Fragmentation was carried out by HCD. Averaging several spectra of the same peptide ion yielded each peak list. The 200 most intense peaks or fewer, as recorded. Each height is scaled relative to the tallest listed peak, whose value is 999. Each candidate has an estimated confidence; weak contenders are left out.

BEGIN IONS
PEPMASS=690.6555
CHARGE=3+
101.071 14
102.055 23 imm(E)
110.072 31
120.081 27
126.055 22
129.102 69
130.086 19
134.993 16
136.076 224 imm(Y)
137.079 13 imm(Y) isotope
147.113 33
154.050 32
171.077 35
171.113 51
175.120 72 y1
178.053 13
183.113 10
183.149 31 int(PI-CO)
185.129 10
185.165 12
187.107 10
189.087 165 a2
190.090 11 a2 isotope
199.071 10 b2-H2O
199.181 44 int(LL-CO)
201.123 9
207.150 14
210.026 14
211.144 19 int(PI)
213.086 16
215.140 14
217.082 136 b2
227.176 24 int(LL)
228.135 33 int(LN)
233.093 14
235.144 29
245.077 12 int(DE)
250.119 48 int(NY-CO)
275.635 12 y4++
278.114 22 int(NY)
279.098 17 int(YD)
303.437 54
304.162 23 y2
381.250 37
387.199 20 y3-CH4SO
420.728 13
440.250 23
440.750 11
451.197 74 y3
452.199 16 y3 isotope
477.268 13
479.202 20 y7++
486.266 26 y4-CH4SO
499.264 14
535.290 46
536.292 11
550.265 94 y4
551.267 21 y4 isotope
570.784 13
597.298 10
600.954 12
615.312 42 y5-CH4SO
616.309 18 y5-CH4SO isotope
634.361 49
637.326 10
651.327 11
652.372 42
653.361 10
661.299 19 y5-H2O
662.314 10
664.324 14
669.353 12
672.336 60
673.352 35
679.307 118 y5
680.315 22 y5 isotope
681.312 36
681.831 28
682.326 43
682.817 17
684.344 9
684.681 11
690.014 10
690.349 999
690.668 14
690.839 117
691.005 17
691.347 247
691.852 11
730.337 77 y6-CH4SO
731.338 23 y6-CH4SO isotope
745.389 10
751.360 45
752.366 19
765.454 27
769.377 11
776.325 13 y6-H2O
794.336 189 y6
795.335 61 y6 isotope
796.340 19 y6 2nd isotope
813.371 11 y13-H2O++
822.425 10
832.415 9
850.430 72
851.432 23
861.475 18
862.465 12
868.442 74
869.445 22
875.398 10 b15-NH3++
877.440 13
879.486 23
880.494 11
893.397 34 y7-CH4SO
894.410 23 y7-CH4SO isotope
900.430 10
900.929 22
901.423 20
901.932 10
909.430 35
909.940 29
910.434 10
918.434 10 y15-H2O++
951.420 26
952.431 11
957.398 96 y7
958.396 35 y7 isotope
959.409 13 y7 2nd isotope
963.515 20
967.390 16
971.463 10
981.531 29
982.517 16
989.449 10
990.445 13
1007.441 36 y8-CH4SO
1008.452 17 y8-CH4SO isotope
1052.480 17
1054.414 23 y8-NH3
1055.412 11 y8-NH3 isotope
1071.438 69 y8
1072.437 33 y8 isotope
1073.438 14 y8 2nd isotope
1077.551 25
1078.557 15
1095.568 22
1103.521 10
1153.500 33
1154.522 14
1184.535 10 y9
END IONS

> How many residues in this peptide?
Peptide length = 17 residues.

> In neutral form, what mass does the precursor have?
2068.945 Da [(m/z − 1.00728) × 3].

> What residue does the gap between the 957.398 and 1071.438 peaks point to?
The interval measures 114.040 and matches asparagine (N), residue mass 114.043.

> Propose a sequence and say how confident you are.
SEPIKGD(+45.99)LLNYDEVM(+15.99)ER 99%

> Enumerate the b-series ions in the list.
b2.